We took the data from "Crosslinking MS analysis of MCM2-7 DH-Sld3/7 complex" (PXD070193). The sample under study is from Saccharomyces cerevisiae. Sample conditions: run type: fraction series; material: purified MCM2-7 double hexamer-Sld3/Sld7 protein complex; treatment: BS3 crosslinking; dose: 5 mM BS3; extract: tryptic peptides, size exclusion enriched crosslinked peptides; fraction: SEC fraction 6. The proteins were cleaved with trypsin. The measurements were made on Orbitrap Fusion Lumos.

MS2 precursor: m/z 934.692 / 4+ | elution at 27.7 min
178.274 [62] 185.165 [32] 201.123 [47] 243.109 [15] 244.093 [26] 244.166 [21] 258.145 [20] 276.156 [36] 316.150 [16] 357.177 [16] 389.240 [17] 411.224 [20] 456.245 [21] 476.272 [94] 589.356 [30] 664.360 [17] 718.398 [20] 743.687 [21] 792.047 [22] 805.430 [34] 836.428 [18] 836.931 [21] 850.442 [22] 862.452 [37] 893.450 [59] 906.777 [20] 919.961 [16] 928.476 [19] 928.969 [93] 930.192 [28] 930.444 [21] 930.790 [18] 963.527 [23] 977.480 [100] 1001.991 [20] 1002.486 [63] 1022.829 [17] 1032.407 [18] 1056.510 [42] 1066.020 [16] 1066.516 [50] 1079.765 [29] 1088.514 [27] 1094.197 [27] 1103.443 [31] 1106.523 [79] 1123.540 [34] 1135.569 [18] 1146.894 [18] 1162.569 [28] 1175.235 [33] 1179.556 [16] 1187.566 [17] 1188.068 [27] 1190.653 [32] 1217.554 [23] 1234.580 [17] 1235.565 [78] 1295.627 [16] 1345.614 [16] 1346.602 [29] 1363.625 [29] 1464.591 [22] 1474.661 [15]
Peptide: DISIANHVINIHTGNANAM(+15.99)QNQQEEN(+0.98)GSEISIEK
Probability correct: 0.95
Modifications: oxidation on M19 and deamidation on N26
Calculated monoisotopic mass: 3734.7442 Da
Intensity explained: 51%
Backbone bonds with an ion: 19 of 33
Measured neutral mass: 3734.739 Da
Explained peaks:
977.480 → y9+
476.272 → y4+
1106.523 → y10+
1235.565 → y11+
201.123 → a2+
862.452 → y8+
276.156 → y2+
805.430 → y7+
1190.653 → b11+
589.356 → y5+
1346.602 → y12-NH3+
1363.625 → y12+
930.192 → prec-H2O++++
1088.514 → y10-H2O+
963.527 → b9+
1217.554 → y11-H2O+
850.442 → b8+
930.444 → prec-NH3++++
1001.991 → b19++
718.398 → y6+
411.224 → b4-H2O+
258.145 → y2-H2O+
928.476 → b18++
664.360 → b12++
389.240 → y3+
919.961 → b18-NH3++
316.150 → b3+
1345.614 → y12-H2O+
1066.020 → b20++
243.109 → internal-QN
1474.661 → y13-NH3+